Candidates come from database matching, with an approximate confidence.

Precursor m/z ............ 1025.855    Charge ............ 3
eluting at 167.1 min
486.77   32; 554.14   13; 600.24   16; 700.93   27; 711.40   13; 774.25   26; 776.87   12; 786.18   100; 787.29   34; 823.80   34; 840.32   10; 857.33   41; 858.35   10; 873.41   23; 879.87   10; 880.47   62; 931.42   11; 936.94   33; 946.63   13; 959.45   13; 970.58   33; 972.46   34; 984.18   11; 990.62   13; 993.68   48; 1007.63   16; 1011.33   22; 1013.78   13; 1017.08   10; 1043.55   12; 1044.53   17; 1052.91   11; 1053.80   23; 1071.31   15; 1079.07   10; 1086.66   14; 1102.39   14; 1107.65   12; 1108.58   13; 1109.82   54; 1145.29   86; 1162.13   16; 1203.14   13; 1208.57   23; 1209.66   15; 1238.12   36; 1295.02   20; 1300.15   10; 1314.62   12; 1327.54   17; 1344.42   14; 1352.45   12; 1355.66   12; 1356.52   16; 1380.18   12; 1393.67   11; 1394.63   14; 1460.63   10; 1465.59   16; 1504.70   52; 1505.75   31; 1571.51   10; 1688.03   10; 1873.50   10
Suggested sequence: (+229.16)-SINTEVVAC(+57.02)SVDSQ(+0.98)FTHLAWINTPR 0.80 / (+229.16)-SINTEVVAC(+57.02)SVDSQFTHLAWINTPR via the M+1 peak 0.05
A deamidated peptide is hard to tell from a heavier isotope of the unmodified one.
Source protein: Peroxiredoxin-4 (PRDX4, Q13162); Neutral mass: 3074.543 Da
What each peak is (best match):
* 786.18 = y13^2 or y6
* 1145.29 = b19^2
* 1109.82 = b18^2
* 1504.70 = b12
* 857.33 = y7
* 972.46 = b7
* 936.94 = y16^2
* 970.58 = y8
* 486.77 = b7^2
* 1505.75 = b12 iso1
* 774.25 = b5
* 873.41 = b6
* 1208.57 = y10
* 1053.80 = b17^2
* 1295.02 = b21^2
* 1044.53 = b17-18^2
* 600.24 = y5
* 1209.66 = y10 iso1
* 1102.39 = y19^2
* 554.14 = y9^2
* 1107.65 = y9
* 1355.66 = y11
* 1314.62 = y23-18^2
* 1380.18 = y24^2
* 1352.45 = b22^2
* 1043.55 = b8
* 1393.67 = b23-18^2
* 1052.91 = y18^2
* 840.32 = y7-17
* 1017.08 = y17^2
* 858.35 = y7 iso1

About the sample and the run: The sample is from Homo sapiens. The peptides come from proteins digested with trypsin. The spectra come from Orbitrap Fusion, and fragmentation was by CID. The fragment scans are low resolution (about ±0.5 m/z).